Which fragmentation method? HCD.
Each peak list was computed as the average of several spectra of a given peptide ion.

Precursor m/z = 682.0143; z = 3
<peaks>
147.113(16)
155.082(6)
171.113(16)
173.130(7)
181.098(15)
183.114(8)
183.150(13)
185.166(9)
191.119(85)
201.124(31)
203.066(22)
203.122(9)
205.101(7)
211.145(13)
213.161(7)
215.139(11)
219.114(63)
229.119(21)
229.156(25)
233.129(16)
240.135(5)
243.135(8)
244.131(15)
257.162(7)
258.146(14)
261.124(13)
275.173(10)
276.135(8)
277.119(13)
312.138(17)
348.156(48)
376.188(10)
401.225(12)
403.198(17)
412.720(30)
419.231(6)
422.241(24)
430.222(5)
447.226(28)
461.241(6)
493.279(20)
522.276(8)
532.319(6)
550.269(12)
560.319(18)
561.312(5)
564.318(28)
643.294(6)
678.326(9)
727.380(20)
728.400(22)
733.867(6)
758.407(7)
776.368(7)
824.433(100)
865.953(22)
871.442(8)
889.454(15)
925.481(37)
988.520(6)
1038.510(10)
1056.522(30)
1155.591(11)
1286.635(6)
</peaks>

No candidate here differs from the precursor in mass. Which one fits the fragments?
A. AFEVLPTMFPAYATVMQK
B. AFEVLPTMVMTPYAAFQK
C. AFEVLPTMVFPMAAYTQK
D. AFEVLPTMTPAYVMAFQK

It is B, AFEVLPTMVMTPYAAFQK. For the b and y ions, the match counts are 10 for A, 18 for B, 12 for C and 12 for D.

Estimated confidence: 99%
Annotated peaks: 147.113 = y1+, 183.150 = internal LP-CO, 185.166 = internal VL-CO, 191.119 = a2+, 201.124 = internal EV-CO, 211.145 = internal LP, 213.161 = internal VL, 219.114 = b2+, 229.119 = internal EV, 233.129 = internal PY-CO, 257.162 = y2-H2O+, 258.146 = y2-NH3+, 261.124 = internal PY, 275.173 = y2+, 276.135 = internal FQ, 277.119 = internal FE, 348.156 = b3+, 376.188 = internal FEV, 403.198 = internal PYAA, 412.720 = y7++, 419.231 = a4+, 422.241 = y3+, 447.226 = b4+, 493.279 = y4+, 550.269 = internal PYAAF, 564.318 = y5+, 678.326 = internal PYAAFQ, 727.380 = y6+, 733.867 = y13-H2O++, 758.407 = b7+, 824.433 = y7+, 871.442 = b8-H2O+, 889.454 = b8+, 925.481 = y8+, 988.520 = b9+, 1038.510 = y9-H2O+, 1056.522 = y9+, 1155.591 = y10+, 1286.635 = y11+